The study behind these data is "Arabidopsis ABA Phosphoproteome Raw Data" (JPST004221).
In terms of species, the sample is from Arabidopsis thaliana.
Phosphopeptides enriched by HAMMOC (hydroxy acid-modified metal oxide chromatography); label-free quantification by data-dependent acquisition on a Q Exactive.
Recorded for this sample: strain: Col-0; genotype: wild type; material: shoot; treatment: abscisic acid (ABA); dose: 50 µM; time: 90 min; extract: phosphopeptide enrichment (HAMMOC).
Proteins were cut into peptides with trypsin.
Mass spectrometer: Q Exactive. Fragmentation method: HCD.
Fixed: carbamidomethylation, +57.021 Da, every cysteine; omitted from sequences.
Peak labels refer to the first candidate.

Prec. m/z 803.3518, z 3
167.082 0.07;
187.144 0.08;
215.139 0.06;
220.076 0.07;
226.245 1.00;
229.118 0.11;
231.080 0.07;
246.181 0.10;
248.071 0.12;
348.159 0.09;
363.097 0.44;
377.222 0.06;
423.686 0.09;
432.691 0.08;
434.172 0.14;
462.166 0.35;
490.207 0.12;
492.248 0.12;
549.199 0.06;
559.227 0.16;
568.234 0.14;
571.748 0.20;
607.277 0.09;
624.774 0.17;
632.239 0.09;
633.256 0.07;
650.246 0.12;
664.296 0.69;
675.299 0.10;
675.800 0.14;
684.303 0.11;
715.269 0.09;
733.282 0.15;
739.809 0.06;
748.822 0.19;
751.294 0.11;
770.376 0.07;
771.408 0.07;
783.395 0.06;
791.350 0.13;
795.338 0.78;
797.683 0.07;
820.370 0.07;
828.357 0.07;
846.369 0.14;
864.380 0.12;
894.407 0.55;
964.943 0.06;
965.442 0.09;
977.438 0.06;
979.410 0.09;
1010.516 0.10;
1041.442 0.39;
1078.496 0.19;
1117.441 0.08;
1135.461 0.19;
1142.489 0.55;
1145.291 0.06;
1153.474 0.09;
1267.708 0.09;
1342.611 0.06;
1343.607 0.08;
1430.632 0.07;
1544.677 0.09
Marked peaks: 246.18 [y2], 377.22 [y3], 492.25 [y4], 607.28 [y5], 664.30 [y6], 795.34 [y7], 894.41 [y8], 1041.44 [y9], 1142.49 [y10], 571.75 [y10++], 1342.61 [y12], 1544.68 [y14], 248.07 [b2], 363.10 [b3], 462.17 [b4], 549.20 [b5], 650.25 [b6], 751.29 [b7], 864.38 [b8], 979.41 [b9], 1153.47 [b11], 977.44 [y9-CH4SO], 1078.50 [y10-CH4SO], 820.37 [y15-H2O++], 964.94 [y18-H2O++], 632.24 [b6-H2O], 733.28 [b7-H2O], 846.37 [b8-H2O], 1135.46 [b11-H2O], 220.08 [a2], 434.17 [a4], 797.68 [precursor-NH3+++], 187.14 [internal TI-CO], 215.14 [internal TI], 229.12 [internal ID], 348.16 [internal TM[Oxidation]V], 965.44 [y18-H2O++ M+1], 1343.61 [y12 M+1]
Hits:
- CSDVSTTIDSSLTM[Oxidation]VMGDDMVK [0.99]
PTMs: oxidation on M14
Theoretical neutral mass: 2407.0263 Da
Backbone bonds with an ion: 19 of 21
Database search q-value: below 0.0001
Order taken from the database: C1-S2, V21-K22